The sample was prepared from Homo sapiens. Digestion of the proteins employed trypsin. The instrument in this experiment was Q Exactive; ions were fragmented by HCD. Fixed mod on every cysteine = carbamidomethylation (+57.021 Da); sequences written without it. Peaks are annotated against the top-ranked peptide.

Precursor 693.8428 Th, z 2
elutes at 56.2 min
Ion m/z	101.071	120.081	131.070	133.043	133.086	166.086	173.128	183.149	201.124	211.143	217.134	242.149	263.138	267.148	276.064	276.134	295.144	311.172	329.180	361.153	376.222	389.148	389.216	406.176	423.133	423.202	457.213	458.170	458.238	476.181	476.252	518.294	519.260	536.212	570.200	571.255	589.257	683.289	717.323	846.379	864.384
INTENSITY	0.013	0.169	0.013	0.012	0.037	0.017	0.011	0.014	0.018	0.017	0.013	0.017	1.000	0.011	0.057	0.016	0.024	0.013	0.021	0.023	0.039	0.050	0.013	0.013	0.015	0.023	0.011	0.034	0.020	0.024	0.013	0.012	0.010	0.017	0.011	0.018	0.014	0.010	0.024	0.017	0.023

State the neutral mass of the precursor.
By the relation M = (m/z − 1.00728) × 2, M is 1385.671 Da.

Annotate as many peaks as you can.
166.086 is y1 +F, 263.138 is y2 +P, 376.222 is y3 +L, 276.064 is b2 +CD, 389.148 is b3 +I, 476.181 is b4 +S, 589.257 is b5 +L, 717.323 is b6 +Q, 864.384 is b7 +F, 458.170 is b4-H2O, 571.255 is b5-H2O, 846.379 is b7-H2O, 133.043 is a1, 361.153 is a3, 173.128 is IS-CO internal, 183.149 is LP-CO internal, 201.124 is IS internal, 211.143 is LP internal, 242.149 is LQ internal, 267.148 is FF-CO internal, 276.134 is QF internal, 295.144 is FF internal, 311.172 is SLQ-H2O internal, 329.180 is SLQ internal, 389.216 is LQF internal, 423.202 is QFF internal, 476.252 is SLQF internal, 101.071 is imm. Q, 120.081 is imm. F

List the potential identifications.
CDISLQFFLPF [0.99]